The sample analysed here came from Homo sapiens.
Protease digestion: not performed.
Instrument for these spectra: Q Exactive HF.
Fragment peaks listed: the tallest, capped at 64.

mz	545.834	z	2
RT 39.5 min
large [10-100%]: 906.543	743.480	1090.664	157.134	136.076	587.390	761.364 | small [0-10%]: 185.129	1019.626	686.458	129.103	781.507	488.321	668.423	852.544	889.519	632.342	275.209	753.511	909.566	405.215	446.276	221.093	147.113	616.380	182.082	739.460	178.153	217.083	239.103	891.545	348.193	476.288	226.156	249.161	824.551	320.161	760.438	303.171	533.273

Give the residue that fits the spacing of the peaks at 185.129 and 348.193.
It works out to 163.064, which fits tyrosine (Y) (residue mass 163.063).

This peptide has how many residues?
It has 10 residues.

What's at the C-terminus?
Lysine, symbol K.

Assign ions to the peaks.
* 147.11 = y1
* 275.21 = y2
* 488.32 = y4
* 587.39 = y5
* 686.46 = y6
* 743.48 = y7
* 906.54 = y8
* 1019.63 = y9
* 185.13 = b2
* 348.19 = b3
* 405.22 = b4
* 129.10 = y1-H2O
* 889.52 = y8-NH3
* 157.13 = a2
* 1090.66 = p
* 221.09 = int YG
* 320.16 = int YGV
* 136.08 = imm Y

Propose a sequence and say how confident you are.
ALYGVVNVKK, almost certain, 99%

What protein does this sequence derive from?
F-box only protein 21 (FBXO21, O94952), residues 374 to 383.

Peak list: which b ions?
b2, b3 and b4.

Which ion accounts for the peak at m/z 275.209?
The ion y2 accounts for m/z 275.209: the last 2 residues (KK), charge 1+.